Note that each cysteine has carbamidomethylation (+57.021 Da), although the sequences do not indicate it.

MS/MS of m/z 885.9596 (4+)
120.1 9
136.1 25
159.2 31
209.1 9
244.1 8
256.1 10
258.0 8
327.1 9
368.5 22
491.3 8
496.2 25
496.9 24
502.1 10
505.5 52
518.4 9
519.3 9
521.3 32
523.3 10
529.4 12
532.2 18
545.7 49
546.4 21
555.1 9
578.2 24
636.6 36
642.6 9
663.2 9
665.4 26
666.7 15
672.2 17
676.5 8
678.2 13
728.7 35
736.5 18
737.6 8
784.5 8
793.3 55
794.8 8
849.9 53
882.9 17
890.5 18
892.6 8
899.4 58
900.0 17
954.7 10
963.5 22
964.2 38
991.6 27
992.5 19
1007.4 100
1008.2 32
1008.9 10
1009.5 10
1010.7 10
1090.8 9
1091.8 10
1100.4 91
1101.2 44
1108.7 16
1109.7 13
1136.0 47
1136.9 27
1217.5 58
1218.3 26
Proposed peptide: HVAPLFAGDTVYAWSEVLETAELPGRSDIGALR (prob. 99%)
Molecular formula: C160H246N42O49
Calculated monoisotopic mass: 3539.8049 Da
Mass error: +1.2 ppm
Share of listed intensity explained: 58%
Cleavages seen: 17 of 32
Order not fixed by the main ion series: H1-L5, D9-T10, L18-E19, E22-L23, P24-D28, I29-R33
Identified fragments:
529.4  y5
521.3  y10^2
642.6  y12^2
678.2  y13^2
728.7  y14^2
849.9  y16^2
899.4  y17^2
963.5  y18^2
1007.4  y19^2
1100.4  y20^2
1136.0  y21^2
1217.5  y22^2
1008.9  y28^3
518.4  b5
665.4  b6
736.5  b7
793.3  b8
1009.5  b10
505.5  b10^2
1108.7  b11
636.6  b12^2
954.7  y18-H2O^2
672.2  b13^2 or y19^3
120.1  immonium F
136.1  immonium Y
159.2  immonium W
737.6  b7 isotope
1109.7  b11 isotope

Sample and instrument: organism=Methylorubrum extorquens PA1. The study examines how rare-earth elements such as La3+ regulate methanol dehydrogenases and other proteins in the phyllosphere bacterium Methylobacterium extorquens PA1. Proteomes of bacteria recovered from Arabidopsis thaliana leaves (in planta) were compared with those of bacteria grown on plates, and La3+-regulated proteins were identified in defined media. The sample was digested using trypsin. The peptide ions were fragmented by HCD; the mass spectrometer was Orbitrap Fusion. The fragment scans are low resolution (about ±0.5 m/z).